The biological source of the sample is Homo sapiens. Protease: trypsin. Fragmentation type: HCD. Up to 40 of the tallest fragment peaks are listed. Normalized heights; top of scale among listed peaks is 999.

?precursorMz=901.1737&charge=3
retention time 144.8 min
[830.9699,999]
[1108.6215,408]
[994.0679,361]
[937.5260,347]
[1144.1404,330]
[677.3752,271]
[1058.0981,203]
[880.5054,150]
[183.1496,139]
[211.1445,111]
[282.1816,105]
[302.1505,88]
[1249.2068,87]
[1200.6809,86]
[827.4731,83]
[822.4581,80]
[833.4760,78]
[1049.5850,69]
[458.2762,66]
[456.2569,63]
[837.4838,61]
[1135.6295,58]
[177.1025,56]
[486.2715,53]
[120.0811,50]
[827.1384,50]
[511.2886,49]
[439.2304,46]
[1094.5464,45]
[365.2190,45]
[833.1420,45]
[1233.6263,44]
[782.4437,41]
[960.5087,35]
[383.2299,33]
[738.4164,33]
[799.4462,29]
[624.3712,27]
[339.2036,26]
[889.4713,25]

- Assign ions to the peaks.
  120.0811 → imm F
177.1025 → a2
183.1496 → PL-CO internal
211.1445 → PL internal
282.1816 → PLA internal
302.1505 → b3
383.2299 → PLAT internal
439.2304 → y4-NH3
456.2569 → y4
458.2762 → a5
486.2715 → b5
511.2886 → PLATQ internal
624.3712 → PLATQL internal
677.3752 → y12 2+
782.4437 → y14 2+
799.4462 → y7
822.4581 → y15-NH3 2+
830.9699 → y15 2+
833.1420 → y23 3+
833.4760 → y23 3+ isotope
880.5054 → y16 2+
937.5260 → y17 2+
994.0679 → y18 2+
1049.5850 → y19-NH3 2+
1058.0981 → y19 2+
1108.6215 → y20 2+
1135.6295 → y21-NH3 2+
1144.1404 → y21 2+
1200.6809 → y22 2+
1249.2068 → y23 2+

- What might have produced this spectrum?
  1. GFPLATQLNVPPLPPRGFPFVPPSR 99%